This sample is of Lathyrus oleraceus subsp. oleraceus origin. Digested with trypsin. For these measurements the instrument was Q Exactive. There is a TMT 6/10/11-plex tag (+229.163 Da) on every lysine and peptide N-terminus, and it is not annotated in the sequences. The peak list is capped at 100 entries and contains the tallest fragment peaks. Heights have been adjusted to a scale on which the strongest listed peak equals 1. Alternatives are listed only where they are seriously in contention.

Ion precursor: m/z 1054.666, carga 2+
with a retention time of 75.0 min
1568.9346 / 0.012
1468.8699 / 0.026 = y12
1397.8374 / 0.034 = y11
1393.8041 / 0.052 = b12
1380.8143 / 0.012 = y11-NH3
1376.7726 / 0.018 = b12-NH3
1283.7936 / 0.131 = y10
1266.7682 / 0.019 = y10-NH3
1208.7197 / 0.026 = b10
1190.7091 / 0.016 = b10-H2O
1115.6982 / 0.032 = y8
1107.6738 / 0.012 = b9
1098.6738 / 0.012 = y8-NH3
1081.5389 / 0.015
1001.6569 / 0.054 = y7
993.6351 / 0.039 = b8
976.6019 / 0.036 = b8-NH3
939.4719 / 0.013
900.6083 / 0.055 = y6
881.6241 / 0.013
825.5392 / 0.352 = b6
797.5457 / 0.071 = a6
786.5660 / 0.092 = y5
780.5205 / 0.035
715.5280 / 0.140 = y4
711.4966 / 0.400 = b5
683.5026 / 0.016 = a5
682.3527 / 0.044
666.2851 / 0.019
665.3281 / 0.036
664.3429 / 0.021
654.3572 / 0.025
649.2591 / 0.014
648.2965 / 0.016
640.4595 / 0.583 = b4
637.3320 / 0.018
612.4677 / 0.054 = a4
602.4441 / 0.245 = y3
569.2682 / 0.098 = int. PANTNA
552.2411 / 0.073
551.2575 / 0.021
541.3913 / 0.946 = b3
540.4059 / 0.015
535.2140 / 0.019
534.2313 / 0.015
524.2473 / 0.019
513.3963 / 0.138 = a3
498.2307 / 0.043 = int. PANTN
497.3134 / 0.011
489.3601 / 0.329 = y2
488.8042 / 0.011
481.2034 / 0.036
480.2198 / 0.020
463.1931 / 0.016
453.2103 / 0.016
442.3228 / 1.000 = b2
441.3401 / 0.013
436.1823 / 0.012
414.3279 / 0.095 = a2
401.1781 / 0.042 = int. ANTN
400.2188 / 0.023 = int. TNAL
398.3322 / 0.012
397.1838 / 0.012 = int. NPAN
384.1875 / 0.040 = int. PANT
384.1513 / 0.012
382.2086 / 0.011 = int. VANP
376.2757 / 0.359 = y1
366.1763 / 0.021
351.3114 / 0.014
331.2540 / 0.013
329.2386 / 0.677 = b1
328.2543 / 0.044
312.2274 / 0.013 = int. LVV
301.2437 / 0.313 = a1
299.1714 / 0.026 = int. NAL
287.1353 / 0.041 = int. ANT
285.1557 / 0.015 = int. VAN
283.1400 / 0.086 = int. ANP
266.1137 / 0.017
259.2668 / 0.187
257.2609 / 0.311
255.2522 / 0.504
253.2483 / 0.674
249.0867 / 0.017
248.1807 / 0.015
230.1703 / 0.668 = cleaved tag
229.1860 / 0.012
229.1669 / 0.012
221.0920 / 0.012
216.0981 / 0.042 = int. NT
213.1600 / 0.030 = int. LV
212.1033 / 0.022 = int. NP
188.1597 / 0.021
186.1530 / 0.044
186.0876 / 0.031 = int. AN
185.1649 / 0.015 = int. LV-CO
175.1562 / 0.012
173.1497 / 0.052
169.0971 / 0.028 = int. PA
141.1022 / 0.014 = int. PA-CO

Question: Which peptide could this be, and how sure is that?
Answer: VLVVANPANTNALILK
Match confidence: 99%

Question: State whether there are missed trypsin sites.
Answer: No missed cleavages.

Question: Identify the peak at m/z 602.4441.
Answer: m/z: 602.4441 | Ion: y3 | Description: the last 3 residues (ILK), charge 1+

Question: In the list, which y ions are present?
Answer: y1, y2, y3, y4, y5, y6, y7, y8, y10, y11 and y12.